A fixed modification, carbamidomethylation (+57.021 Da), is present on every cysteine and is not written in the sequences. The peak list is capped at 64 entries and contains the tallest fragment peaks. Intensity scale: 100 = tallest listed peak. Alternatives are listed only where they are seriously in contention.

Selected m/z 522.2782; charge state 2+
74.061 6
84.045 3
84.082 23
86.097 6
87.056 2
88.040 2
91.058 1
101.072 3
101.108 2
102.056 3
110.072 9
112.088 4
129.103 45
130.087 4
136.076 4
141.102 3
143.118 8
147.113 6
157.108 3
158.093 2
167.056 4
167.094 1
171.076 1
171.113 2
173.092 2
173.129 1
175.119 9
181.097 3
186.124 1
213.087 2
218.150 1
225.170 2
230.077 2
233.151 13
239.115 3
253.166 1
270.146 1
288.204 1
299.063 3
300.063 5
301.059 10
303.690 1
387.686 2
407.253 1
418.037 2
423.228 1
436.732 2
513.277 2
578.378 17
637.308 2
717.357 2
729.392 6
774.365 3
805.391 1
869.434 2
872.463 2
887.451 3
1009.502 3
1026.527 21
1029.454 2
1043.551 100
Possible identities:
1) RLHYANNR [90%]
Chemical formula: C44H70N18O12
Error: -0.2 ppm
From protein: Autotaxin (Enpp2, Q9R1E6)
Position in protein: 431-438
Organism: Mus musculus
Measured neutral mass: 1042.542 Da
Order not shown by the fragments: Y4-N7
Peak identities:
86.097 → imm. L/I
87.056 → imm. N
110.072 → imm. H
112.088 → imm. R-NH3
136.076 → imm. Y
157.108 → y1-H2O
158.093 → y1-NH3
175.119 → y1
253.166 → b2-NH3
387.686 → y6++
407.253 → b3
513.277 → precursor-H2O++
637.308 → y5
774.365 → y6
869.434 → b7
887.451 → y7
1043.551 → precursor

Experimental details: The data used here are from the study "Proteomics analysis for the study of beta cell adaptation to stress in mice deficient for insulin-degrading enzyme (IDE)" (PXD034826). Sample: Mus musculus. Sample conditions: strain: NOD; material: pancreatic islets. Protein cleavage by trypsin. Recorded on timsTOF. Peaks come from MaxQuant's processed lists, in which most multiply charged fragments are given as 1+.